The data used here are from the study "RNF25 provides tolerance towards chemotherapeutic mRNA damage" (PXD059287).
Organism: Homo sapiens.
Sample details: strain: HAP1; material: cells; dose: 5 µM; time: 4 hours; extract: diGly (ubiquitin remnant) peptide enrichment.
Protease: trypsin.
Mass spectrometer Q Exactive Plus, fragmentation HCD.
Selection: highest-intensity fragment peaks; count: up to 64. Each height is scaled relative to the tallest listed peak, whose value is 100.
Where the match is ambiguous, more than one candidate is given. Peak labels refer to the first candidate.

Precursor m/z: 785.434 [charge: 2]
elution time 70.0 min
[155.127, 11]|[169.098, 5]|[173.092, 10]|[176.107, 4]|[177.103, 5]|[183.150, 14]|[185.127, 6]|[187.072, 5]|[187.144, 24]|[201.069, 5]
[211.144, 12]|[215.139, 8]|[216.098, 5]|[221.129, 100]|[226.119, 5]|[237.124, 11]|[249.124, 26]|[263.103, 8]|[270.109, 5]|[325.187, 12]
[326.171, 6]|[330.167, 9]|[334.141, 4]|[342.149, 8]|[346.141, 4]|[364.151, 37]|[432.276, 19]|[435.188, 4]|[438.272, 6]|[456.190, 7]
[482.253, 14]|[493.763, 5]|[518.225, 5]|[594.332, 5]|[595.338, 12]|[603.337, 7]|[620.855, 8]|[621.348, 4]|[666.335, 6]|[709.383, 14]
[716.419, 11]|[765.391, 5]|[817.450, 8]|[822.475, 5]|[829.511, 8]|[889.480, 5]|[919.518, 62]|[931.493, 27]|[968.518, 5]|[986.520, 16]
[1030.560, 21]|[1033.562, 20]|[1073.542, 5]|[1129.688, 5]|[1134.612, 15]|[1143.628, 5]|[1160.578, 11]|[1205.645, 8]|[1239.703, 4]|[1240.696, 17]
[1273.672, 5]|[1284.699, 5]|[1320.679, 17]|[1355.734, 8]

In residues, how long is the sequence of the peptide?
14 residues long.

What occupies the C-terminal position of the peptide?
R = arginine.

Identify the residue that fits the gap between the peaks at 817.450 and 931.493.
Subtraction gives 114.043, which matches the residue mass of asparagine (N) (114.043).

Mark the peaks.
185.127 → y1 +R[+10.0083]
817.450 → y7
931.493 → y8 +N
1030.560 → y9 +V
1240.696 → y11 +PL
620.855 → y11 2+
1355.734 → y12 +D
215.139 → b2 +TL
330.167 → b3 +D
187.144 → a2

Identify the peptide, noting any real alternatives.
1. TLDPLVNTSSLIMR[+10.0083] (confidence 99%)

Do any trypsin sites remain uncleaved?
No missed sites.

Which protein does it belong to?
Cytosolic carboxypeptidase 1 (AGTPBP1, Q9UPW5), residues 310 to 323.